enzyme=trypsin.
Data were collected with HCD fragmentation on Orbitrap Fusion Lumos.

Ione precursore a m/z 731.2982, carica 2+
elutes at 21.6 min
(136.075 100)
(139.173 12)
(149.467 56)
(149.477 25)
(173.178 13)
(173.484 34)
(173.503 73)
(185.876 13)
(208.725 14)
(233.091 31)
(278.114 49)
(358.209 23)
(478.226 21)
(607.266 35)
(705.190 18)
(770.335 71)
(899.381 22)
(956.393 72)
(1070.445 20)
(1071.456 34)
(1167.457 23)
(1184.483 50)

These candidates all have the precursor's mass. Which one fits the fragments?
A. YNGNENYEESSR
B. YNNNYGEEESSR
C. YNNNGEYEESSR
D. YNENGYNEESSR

YNNNGEYEESSR (C). The b and y ions that match come to 5 for A, 6 for B, 8 for C and 4 for D.

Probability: 0.99
Ions assigned: 136.075 (imm. Y); 278.114 (b2); 478.226 (y4); 607.266 (y5); 770.335 (y6); 899.381 (y7); 956.393 (y8); 1070.445 (y9); 1167.457 (y10-NH3); 1184.483 (y10)